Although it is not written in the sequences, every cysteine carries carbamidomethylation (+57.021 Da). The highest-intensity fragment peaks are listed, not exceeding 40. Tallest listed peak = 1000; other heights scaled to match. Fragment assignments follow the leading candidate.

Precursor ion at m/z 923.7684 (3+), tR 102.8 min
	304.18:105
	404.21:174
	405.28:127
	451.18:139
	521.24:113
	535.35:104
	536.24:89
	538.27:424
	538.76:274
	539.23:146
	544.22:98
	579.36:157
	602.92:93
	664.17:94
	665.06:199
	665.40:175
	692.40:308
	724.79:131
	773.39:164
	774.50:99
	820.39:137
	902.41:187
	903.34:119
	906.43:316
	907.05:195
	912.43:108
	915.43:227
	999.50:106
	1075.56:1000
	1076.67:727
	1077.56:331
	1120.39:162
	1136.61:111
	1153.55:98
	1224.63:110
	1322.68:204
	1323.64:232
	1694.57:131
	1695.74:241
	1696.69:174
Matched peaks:
m/z 304.18: y2
m/z 451.18: y3
m/z 538.27: y9^2+
m/z 579.36: y4
m/z 692.40: y5
m/z 724.79: y12^2+
m/z 773.39: b7
m/z 774.50: b7 isotope
m/z 820.39: y6
m/z 902.41: b8
m/z 903.34: b8 isotope
m/z 1075.56: y9
m/z 1076.67: y9 isotope
m/z 1224.63: b22-18^2+
m/z 1322.68: b12
Call: VLSECAIESYAVDEQPGTQLQFER
Est. probability: 90%
Alternative assignments: none close
Formula: C119H185N31O43S | Calculated monoisotopic mass: 2768.2963 Da | Mass error: -4.7 ppm | Share of listed intensity explained: 49% | Bond coverage: 9 of 23 | Protein match: glutamine--tRNA ligase (AB1Y20_022378, A0AB34JJC6) | Position in protein: 615-638 | Organism: Prymnesium parvum | Measured neutral mass: 2768.283 Da | Order not fixed by the main ion series: V1-I7, S9-V12, D13-Q15, P16-T18, E23-R24

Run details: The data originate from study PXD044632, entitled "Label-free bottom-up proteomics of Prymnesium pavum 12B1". The sample analysed here came from Prymnesium parvum. Conditions of this sample: strain: 12B1; material: lyophilized cell pellet; extract: tryptic peptides (urea/SDS lysate). Proteins were digested with trypsin. The peptide ions were fragmented by CID; the mass spectrometer was Orbitrap Fusion. Low-resolution MS/MS; allow 0.5 m/z on fragment masses.